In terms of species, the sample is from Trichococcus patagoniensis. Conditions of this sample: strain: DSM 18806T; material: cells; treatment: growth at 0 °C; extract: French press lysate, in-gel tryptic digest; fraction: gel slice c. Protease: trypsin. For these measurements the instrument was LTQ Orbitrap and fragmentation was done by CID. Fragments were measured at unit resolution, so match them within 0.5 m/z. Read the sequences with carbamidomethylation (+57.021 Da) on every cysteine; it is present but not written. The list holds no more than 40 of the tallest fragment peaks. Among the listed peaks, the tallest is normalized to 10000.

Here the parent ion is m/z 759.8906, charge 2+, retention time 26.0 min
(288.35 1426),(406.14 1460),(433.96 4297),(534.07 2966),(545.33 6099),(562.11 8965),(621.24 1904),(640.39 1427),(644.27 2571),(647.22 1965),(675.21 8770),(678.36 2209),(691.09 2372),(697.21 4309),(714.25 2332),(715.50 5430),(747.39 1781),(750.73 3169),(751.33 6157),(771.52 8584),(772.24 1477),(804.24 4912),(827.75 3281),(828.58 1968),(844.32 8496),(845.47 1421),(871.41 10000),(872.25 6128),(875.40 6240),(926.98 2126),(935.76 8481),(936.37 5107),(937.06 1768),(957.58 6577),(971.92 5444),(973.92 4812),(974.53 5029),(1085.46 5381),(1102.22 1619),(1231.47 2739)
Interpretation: [Gln->pyro-Glu]-QQGHQIEAVGAELR, 99%
Elemental formula: C64H103N21O22
Precursor error: +5.3 ppm
Matched intensity: 50%
Precursor neutral mass: 1517.767 Da
Order taken from the database: Q1-Q2, G3-H4, G10-E12, L13-R14
Fragment assignments:
(288.35 1426) "?",(406.14 1460) "a4",(433.96 4297) "b4",(534.07 2966) "a5",(545.33 6099) "y5",(562.11 8965) "b5",(621.24 1904) "?",(640.39 1427) "y12(2+)",(644.27 2571) "y6",(647.22 1965) "a6",(675.21 8770) "b6",(678.36 2209) "?",(691.09 2372) "?",(697.21 4309) "?",(714.25 2332) "?",(715.50 5430) "y7",(747.39 1781) "?",(750.73 3169) "?",(751.33 6157) "precursor-18(2+)",(771.52 8584) "?",(772.24 1477) "?",(804.24 4912) "b7",(827.75 3281) "?",(828.58 1968) "?",(844.32 8496) "y8",(845.47 1421) "y8 M+1",(871.41 10000) "?",(872.25 6128) "?",(875.40 6240) "b8",(926.98 2126) "?",(935.76 8481) "?",(936.37 5107) "?",(937.06 1768) "?",(957.58 6577) "y9",(971.92 5444) "?",(973.92 4812) "?",(974.53 5029) "?",(1085.46 5381) "y10",(1102.22 1619) "?",(1231.47 2739) "b12"